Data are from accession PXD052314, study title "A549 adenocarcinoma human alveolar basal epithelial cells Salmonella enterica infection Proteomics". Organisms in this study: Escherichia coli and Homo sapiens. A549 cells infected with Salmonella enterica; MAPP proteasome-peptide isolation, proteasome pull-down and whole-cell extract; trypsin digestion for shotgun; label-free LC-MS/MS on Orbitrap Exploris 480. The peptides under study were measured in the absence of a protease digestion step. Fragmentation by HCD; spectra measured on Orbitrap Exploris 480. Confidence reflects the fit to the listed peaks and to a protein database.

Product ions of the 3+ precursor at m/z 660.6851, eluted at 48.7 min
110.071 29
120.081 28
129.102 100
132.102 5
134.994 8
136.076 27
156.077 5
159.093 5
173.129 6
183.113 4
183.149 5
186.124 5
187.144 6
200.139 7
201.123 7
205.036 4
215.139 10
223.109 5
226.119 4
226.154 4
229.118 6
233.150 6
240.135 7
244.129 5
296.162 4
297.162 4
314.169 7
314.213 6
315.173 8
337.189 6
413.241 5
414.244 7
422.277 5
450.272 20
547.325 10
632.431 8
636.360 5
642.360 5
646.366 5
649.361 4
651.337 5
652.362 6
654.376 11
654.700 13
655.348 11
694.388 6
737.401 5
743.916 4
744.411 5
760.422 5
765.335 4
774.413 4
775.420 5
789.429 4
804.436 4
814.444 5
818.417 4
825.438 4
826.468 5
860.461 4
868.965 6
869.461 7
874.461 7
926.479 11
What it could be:
1. KDSYVGDEAQSKRGILTL - 90%
Monoisotopic mass: 1979.0324 Da | Matched intensity: 19% | Bond coverage: 7 of 17 | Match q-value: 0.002 | Order not shown by the fragments: S3-Y4, G6-D7, E8-L16
Marked peaks:
110.071 29 ?
120.081 28 ?
129.102 100 ?
132.102 5 y1
134.994 8 ?
136.076 27 imm(Y)
156.077 5 ?
159.093 5 ?
173.129 6 ?
183.113 4 ?
183.149 5 ?
186.124 5 ?
187.144 6 ?
200.139 7 ?
201.123 7 ?
205.036 4 ?
215.139 10 y2-H2O
223.109 5 ?
226.119 4 b2-H2O
226.154 4 ?
229.118 6 ?
233.150 6 y2
240.135 7 ?
244.129 5 b2
296.162 4 ?
297.162 4 ?
314.169 7 ?
314.213 6 ?
315.173 8 ?
337.189 6 ?
413.241 5 ?
414.244 7 ?
422.277 5 ?
450.272 20 ?
547.325 10 ?
632.431 8 ?
636.360 5 ?
642.360 5 ?
646.366 5 ?
649.361 4 ?
651.337 5 ?
652.362 6 ?
654.376 11 ?
654.700 13 ?
655.348 11 ?
694.388 6 y13++
737.401 5 ?
743.916 4 y14++
744.411 5 y14++ 13C
760.422 5 ?
765.335 4 b7
774.413 4 ?
775.420 5 ?
789.429 4 ?
804.436 4 ?
814.444 5 ?
818.417 4 ?
825.438 4 ?
826.468 5 ?
860.461 4 ?
868.965 6 y16++
869.461 7 y16++ 13C
874.461 7 b16++
926.479 11 y17++